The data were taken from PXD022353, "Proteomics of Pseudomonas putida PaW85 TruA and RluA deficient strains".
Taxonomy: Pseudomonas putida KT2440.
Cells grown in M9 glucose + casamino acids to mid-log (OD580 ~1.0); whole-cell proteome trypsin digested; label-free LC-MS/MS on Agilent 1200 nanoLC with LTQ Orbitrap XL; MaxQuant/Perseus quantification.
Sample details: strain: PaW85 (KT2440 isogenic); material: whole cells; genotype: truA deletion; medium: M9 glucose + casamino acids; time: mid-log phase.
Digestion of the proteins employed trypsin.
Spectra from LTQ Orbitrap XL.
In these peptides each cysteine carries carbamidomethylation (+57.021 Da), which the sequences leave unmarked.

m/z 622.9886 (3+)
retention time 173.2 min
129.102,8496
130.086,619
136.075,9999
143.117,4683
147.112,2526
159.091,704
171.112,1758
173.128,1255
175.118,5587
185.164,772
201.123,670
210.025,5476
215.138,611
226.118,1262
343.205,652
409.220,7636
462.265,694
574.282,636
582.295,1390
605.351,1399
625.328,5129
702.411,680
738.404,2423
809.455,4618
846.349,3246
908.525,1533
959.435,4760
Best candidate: RSADEADTLVALYSVTR
Certainty: probable
Other contenders: none found
Modified residues: none | Calculated monoisotopic mass: 1865.9483 Da | Matched intensity: 59% | Cleavages seen: 7 of 16 | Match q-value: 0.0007 | Source protein: DUF4892 domain-containing protein (PP_4163, Q88FD5) | Protein positions: 142-158 | Taxon: Pseudomonas putida | Order not shown by the fragments: R1-T8, S14-T16
Assigned peaks: 136.075 immonium Y, 143.117 int VA-CO, 171.112 int VA, 173.128 int VT-CO, 175.118 y1+, 201.123 int VT, 215.138 int TL, 462.265 y4+, 625.328 y5+, 738.404 y6+, 809.455 y7+, 846.349 b8+, 908.525 y8+, 959.435 b9+